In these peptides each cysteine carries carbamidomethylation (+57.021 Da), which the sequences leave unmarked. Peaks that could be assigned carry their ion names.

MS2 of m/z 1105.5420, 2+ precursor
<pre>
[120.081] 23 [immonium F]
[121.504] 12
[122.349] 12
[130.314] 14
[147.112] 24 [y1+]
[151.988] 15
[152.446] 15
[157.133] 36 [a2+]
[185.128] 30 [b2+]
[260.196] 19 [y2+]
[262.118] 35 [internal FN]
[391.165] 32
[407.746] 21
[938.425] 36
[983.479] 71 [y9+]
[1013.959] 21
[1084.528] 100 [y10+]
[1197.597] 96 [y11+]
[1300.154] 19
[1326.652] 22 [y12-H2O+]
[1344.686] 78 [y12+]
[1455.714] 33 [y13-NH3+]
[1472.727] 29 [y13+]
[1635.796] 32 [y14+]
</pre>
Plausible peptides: {"AIFNEYQFLTGHDIDDAIK": 0.99}
PTMs: none | Formula: C101H148N24O32 | Calculated mass: 2209.0691 Da | Error: +0.1 ppm | Bond coverage: 9 of 18 | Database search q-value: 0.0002 | Protein match: Annexin (LOC113504468, A0A7E5WPC2) | Protein positions: 363-381 | Neutral mass: 2209.069 Da | Stretches of unproven order: A1-I2, F3-E5, G11-A17

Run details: Species in the dataset: Spodoptera frugiperda and Trichoplusia ni. Recorded for this sample: strain: High Five; material: cells; extract: tryptic peptides, high pH reversed-phase prefractionated; method: MaxQuant Andromeda peak list, HCD FTMS. Digestion was done with trypsin. Note that fragments of known charge are reported as if singly charged.